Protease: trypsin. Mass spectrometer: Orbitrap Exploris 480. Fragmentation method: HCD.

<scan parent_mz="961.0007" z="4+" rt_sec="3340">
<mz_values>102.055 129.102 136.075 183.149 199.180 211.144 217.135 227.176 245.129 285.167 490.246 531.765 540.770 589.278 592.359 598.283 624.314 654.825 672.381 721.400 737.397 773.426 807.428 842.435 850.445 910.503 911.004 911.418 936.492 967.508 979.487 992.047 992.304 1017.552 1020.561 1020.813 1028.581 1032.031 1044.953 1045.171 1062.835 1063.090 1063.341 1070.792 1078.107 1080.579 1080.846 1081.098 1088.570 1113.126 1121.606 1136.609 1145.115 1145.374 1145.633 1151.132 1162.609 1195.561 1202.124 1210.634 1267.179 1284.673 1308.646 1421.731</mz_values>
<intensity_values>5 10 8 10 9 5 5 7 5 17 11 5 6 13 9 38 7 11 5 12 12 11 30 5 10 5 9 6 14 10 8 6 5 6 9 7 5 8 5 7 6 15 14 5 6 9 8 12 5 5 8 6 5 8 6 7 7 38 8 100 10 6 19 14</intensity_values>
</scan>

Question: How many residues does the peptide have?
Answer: 32 residues long.

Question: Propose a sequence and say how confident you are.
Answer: RQPPLEEETDIIPFLEHIWNVYGKYTAQQLGR [high, 99%]

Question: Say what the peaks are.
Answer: 672.381 y6, 773.426 y7, 936.492 y8, 1121.606 y10, 1284.673 y11, 842.435 y14++, 967.508 y16++, 1032.031 y17++, 1088.570 y18++, 1210.634 y20++, 807.428 y20+++, 1267.179 y21++, 285.167 b2, 592.359 b5, 721.400 b6, 850.445 b7, 979.487 b8, 490.246 b8++, 540.770 b9++, 1195.561 b10, 598.283 b10++, 1308.646 b11, 654.825 b11++, 1421.731 b12, 1202.124 y20-NH3++, 531.765 b9-H2O++, 589.278 b10-H2O++, 183.149 PL-CO internal, 199.180 II-CO internal, 211.144 PL internal, 217.135 PF-CO internal, 227.176 II internal, 245.129 PF internal, 624.314 PFLEH internal, 737.397 PFLEHI internal, 102.055 imm E, 136.075 imm Y

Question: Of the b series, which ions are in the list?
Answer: b2, b5, b6, b7, b8, b9, b10, b11 and b12.

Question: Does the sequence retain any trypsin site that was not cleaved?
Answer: n = 2; after R1 and K24.

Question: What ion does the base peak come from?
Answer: m/z 1210.634: y20++, the last 20 residues (PFLEHIWNVYGKYTAQQLGR), charge 2+.